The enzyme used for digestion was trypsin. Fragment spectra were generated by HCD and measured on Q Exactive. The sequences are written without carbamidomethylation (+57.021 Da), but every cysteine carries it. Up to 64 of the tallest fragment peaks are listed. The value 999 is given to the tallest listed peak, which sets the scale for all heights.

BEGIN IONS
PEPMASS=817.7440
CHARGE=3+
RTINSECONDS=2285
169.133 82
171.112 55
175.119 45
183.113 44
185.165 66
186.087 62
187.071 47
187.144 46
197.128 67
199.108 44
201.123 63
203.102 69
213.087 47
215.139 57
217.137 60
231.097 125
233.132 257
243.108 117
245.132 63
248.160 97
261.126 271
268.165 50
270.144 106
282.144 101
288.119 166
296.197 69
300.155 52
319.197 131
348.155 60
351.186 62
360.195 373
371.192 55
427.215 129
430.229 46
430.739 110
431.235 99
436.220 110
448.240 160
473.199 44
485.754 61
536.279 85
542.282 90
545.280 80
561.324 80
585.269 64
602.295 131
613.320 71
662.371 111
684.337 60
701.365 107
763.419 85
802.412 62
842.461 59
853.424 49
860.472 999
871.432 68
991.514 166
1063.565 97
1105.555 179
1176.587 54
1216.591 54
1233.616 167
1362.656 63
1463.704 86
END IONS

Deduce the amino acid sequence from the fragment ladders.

The neutral mass is 2450.210 Da for the 3+ precursor at m/z 817.7440.

Take water plus a proton (19.018) as the start and read the y series from the C-terminus:
y2 248.160: +229.142 = possibly K + T
y3 319.197: +71.037 = A
y4 448.240: +129.043 = E
y5 561.324: +113.084 = L/I
y6 662.371: +101.047 = T
y7 763.419: +101.048 = T
y8 860.472: +97.053 = P
y9 991.514: +131.042 = M
y10 1105.555: +114.041 = N
y11 1176.587: +71.032 = A
y12 1233.616: +57.029 = G
y13 1362.656: +129.040 = E
y14 1463.704: +101.048 = T
Remainder from the last y ion to MH+: 987.51 = a gap of unknown composition

b ions, from the N-terminus, starting at a proton (1.007):
b2 261.126: +260.119 = possibly L/I + M(+15.99), or P + Y
b3 360.195: +99.069 = V
b4 431.235: +71.040 = A
b5 545.280: +114.045 = N
b6 602.295: +57.015 = G
b7 701.365: +99.070 = V
b8 802.412: +101.047 = T

Given the precursor mass, the b ion at 802.412 and the y ion at 1463.704 break bonds that are 186.11 apart: possibly S + V

From these steps alone: {260.119}VANGVT{186.11}TEGANMPTTLEA{229.142}. L = Leu or Ile.

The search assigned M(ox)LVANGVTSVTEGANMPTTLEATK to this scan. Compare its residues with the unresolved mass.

260.119: M(ox)L, 260.119 by calculation
186.11: SV, 186.100 by calculation
229.142: TK, 229.143 by calculation
Its calculated mass is 2450.203 Da, and the precursor gives 2450.210.

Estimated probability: 99%
Fragment annotation:
171.112  int(VA)
183.113  int(VT-18)
186.087  int(AN)
187.071  int(EG)
187.144  int(TL-28)
197.128  b2-64
199.108  int(PT)
201.123  int(VT)
203.102  int(TT)
213.087  int(TE-18)
215.139  int(TL)
231.097  int(TE)
233.132  a2
243.108  int(ANG)
248.160  y2
261.126  b2
282.144  int(PTT-18)
288.119  int(TEG)
296.197  b3-64
300.155  int(PTT)
319.197  y3
360.195  b3
430.229  y4-18
430.739  y8^2
431.235  b4
448.240  y4
542.282  int(PTTLE)
545.280  b5
561.324  y5
585.269  b6-17
602.295  b6
613.320  int(PTTLEA)
662.371  y6
684.337  b7-17
701.365  b7
763.419  y7
802.412  b8
842.461  y8-18
860.472  y8
871.432  b9-18
991.514  y9
1105.555  y10
1176.587  y11
1216.591  y12-17
1233.616  y12
1362.656  y13
1463.704  y14